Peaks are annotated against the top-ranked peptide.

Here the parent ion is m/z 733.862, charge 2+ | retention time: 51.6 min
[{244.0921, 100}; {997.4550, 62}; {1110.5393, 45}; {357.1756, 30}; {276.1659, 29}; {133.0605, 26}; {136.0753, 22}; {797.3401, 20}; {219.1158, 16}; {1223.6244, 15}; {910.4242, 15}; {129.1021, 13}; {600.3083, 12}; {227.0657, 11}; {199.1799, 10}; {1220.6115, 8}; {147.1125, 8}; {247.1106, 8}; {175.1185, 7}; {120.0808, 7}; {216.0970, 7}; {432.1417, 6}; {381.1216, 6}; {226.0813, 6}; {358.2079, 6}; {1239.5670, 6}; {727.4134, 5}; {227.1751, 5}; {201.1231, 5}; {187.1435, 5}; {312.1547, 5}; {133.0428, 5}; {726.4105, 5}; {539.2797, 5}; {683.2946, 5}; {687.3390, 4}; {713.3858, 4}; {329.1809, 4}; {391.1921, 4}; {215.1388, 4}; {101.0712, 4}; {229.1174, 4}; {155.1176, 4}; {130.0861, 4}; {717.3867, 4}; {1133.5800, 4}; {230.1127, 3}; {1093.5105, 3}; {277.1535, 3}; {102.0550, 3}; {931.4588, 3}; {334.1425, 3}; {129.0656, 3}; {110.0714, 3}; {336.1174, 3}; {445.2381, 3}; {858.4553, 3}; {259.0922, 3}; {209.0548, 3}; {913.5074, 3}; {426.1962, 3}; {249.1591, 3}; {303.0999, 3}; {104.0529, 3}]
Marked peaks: 175.1185 y1, 276.1659 y2, 391.1921 y3, 683.2946 y5, 797.3401 y6, 910.4242 y7, 997.4550 y8, 1110.5393 y9, 1223.6244 y10, 244.0921 b2, 357.1756 b3, 1093.5105 y9-NH3, 226.0813 b2-H2O, 227.0657 b2-NH3, 539.2797 b5-H2O, 216.0970 a2, 329.1809 a3, 199.1799 IL-CO internal, 201.1231 LS internal, 227.1751 IL internal, 101.0712 Q immonium, 102.0550 E immonium, 136.0753 Y immonium
Candidate sequences:
- DQILSINYEDTR: confident, 99%
Mods: none; Molecular formula: C62H99N17O24; Calculated mass: 1465.7049 Da; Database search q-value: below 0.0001; Observed mass: 1465.709 Da; Residues whose order the peaks leave open: D1-Q2, Y8-E9

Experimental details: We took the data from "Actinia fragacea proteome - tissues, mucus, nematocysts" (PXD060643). Source species: Actinia fragacea. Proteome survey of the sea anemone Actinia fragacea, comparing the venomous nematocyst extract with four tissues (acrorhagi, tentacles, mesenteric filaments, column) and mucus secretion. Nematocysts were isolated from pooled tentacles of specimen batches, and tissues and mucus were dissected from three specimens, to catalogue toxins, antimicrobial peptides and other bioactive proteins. The sample: material: nematocysts; extract: SDT buffer protein extract, trypsin digest. Protease for the digest: trypsin. Mass spectrometer: Q Exactive HF.